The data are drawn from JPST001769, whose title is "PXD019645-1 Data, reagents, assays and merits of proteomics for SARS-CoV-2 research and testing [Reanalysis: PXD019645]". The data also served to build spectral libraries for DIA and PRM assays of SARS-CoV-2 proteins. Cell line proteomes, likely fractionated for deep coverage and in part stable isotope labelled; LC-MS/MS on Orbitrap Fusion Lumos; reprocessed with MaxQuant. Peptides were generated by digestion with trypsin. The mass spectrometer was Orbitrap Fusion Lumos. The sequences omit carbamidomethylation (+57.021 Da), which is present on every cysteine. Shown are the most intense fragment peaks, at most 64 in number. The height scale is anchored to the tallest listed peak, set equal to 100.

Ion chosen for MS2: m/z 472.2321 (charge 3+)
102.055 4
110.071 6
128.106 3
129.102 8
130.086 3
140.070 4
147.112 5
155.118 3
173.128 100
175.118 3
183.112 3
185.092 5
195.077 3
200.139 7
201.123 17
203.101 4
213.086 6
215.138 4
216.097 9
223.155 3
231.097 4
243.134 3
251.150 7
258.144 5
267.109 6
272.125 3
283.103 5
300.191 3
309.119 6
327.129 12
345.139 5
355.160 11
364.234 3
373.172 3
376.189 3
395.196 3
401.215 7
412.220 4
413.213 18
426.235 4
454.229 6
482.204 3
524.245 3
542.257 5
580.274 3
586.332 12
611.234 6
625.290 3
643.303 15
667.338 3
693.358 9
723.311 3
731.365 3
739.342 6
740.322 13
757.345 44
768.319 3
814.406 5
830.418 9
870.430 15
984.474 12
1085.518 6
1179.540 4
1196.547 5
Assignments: y1 +K 147.11, y3 +HE 413.21, y4 +E 542.26, y5 +T 643.30, y6 +N 757.35, y7 +I 870.43, y8 +N 984.47, y9 +T 1085.52, b2 +SL 201.12, y1-H2O 129.10, y1-NH3 130.09, y2-H2O 258.14, y4-H2O 524.25, y5-H2O 625.29, y6-H2O 739.34, y6-NH3 740.32, y10-H2O 1196.55, b2-H2O 183.11, a2 173.13, int ET-CO 203.10, int ET-H2O 213.09, int LE-CO 215.14, int TN 216.10, int ET 231.10, int LE 243.13, int EH 267.11, int ETN-H2O 327.13, int ETN 345.14, immonium E 102.06, immonium H 110.07
Potential peptides: {"SLETNINTEHEK": 0.99}
Modifications: none; Formula: C58H95N17O24; Monoisotopic mass: 1413.6736 Da; Mass error: +0.6 ppm; Measured neutral mass: 1413.674 Da; Residues the ladder does not order: S1-L2, H10-E11